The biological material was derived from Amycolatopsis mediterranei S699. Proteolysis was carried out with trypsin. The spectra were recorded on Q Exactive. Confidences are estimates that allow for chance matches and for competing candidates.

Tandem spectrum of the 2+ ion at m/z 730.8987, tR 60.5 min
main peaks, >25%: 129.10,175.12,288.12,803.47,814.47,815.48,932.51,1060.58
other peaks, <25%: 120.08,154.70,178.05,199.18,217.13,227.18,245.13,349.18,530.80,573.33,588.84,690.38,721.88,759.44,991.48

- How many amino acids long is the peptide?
  Number of residues: 13.

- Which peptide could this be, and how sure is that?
  ADTLKEILLDSSR - 0.99

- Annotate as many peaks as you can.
  932.51 (y8) | 288.12 (b3) | 1060.58 (y9) | 175.12 (y1) | 803.47 (y7) | 721.88 (prec-H2O++) | 227.18 (IL internal) | 690.38 (y6) | 199.18 (IL-CO internal) | 530.80 (y9++) | 349.18 (y3) | 245.13 (y2-NH3)

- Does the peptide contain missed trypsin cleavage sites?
  The missed-cleavage count is 1, with no cut after K5.

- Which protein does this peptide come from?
  Uncharacterized protein (RAM_00165, A0A9R0NQ29), residues 2 to 14.

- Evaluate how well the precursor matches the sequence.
  The m/z calculates to 730.9014, so the error is -3.7 ppm.